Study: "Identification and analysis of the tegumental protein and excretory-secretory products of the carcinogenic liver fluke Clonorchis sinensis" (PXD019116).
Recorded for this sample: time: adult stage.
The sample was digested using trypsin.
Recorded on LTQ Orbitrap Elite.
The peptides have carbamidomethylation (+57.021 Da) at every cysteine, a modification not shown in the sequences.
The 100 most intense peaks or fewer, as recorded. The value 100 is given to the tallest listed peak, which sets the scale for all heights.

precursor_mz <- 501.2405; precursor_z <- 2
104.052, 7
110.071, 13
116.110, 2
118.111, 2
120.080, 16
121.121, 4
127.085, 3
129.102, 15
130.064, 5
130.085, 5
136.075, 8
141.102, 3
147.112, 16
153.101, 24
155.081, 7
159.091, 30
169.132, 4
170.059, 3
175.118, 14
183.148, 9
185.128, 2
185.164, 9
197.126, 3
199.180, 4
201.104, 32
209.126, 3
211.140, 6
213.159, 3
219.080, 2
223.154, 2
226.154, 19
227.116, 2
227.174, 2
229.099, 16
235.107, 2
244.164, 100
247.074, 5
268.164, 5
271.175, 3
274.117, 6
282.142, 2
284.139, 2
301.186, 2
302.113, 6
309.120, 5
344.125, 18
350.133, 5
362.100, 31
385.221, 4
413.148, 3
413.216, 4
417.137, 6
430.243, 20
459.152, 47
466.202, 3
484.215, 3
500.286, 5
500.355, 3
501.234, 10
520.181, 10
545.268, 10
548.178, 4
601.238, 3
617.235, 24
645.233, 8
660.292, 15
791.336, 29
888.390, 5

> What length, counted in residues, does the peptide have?
Residue count: 8.

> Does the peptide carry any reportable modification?
Negative.

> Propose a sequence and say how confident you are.
IPMDDWPK
Probability: 99%

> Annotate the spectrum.
104.052: imm. M
129.102: y1-H2O
130.085: y1-NH3
147.112: y1
159.091: imm. W
183.148: a2
211.140: b2
226.154: y2-H2O
244.164: y2
344.125: internal PMD
362.100: internal MDD
413.216: y3-NH3
417.137: internal DDW
430.243: y3
459.152: internal PMDD
545.268: y4
548.178: internal MDDW
645.233: internal PMDDW
660.292: y5
791.336: y6
888.390: y7

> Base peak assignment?
m/z 244.164 is due to y2, that is, the last 2 residues (PK), charge 1+.